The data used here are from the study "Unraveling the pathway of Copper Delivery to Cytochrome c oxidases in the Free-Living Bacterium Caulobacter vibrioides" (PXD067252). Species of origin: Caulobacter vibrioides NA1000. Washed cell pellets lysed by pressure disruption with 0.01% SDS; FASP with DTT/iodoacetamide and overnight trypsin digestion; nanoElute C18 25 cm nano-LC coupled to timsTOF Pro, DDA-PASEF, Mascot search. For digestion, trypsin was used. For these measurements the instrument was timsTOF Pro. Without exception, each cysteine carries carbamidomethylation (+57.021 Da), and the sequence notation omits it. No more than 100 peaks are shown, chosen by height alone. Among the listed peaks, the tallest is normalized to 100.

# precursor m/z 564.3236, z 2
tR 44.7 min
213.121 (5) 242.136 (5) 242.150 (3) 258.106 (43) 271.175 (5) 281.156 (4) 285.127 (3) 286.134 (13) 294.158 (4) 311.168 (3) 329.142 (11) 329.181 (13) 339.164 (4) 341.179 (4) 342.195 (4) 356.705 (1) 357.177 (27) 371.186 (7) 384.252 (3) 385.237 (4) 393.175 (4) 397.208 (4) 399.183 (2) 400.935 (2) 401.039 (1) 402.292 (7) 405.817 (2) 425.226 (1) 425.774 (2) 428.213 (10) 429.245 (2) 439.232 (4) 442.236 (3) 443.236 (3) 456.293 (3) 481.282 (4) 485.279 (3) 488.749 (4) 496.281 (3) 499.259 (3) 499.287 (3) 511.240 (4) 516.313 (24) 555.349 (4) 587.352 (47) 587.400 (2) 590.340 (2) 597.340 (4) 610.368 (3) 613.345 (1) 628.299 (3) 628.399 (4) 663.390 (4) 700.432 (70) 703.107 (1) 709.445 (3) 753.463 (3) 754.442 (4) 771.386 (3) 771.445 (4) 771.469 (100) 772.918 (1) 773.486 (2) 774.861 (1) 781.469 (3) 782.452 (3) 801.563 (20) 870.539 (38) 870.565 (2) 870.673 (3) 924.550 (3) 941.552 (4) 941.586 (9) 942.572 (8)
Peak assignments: [(516.313, "y4"), (587.352, "y5"), (700.432, "y6"), (771.469, "y7"), (870.539, "y8"), (941.586, "y9"), (258.106, "b3"), (357.177, "b4"), (428.213, "b5"), (271.175, "y2-NH3"), (499.287, "y4-NH3"), (753.463, "y7-H2O"), (754.442, "y7-NH3"), (924.550, "y9-NH3"), (339.164, "b4-H2O"), (329.181, "a4"), (242.150, "int AAV")]
ID: DAAVALADLLR
Confidence in the match: 0.99
Molecular formula: C49H86N14O16
Intensity explained: 65%
Source protein: Tetratricopeptide repeat family protein (CCNA_01396, A0A0H3C996)
Residues: 377-387
Species: Caulobacter vibrioides
Neutral mass: 1126.633 Da
Order taken from the database: D1-A2, D8-R11